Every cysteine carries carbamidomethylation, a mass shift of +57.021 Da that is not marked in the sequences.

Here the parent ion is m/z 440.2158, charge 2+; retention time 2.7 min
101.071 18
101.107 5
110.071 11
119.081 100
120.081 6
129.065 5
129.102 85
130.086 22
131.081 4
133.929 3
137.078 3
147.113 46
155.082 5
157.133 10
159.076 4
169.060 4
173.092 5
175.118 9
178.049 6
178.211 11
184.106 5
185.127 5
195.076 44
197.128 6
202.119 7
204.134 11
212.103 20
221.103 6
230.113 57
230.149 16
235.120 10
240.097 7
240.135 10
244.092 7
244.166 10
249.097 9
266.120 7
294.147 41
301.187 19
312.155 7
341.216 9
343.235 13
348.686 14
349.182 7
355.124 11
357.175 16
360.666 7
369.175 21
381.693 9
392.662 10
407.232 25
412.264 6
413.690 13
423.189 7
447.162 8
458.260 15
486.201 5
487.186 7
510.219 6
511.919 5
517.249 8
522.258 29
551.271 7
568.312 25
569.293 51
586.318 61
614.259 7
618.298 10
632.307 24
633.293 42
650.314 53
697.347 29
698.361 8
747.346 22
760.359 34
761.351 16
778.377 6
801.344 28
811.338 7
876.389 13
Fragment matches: 101.071: imm. Q, 101.107: imm. K, 129.102: y1-H2O, 130.086: y1-NH3, 147.113: y1, 202.119: a2, 212.103: b2-H2O, 230.113: b2, 230.149: y2-CH4SO, 294.147: y2, 343.235: y3-CH4SO, 357.175: int. QDL, 407.232: y3, 458.260: y4-CH4SO, 522.258: y4, 586.318: y5-CH4SO, 632.307: y5-H2O, 633.293: y5-NH3, 650.314: y5, 760.359: y6-H2O, 761.351: y6-NH3, 778.377: y6
Call: TQQDLM[+15.9949]K
Conf.: 0.99
Mods: oxidation on M6 | Formula: C35H62N10O14S | Calculated monoisotopic mass: 878.4168 Da | Precursor error: +0.3 ppm | Backbone bonds with an ion: 6 of 6 | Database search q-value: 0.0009 | Neutral mass: 878.417 Da | Order not fixed by the main ion series: none

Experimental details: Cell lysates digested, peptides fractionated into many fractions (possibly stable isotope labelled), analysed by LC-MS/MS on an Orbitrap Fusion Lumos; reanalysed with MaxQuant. Protease for the digest: trypsin. Instrument of acquisition: Orbitrap Fusion Lumos.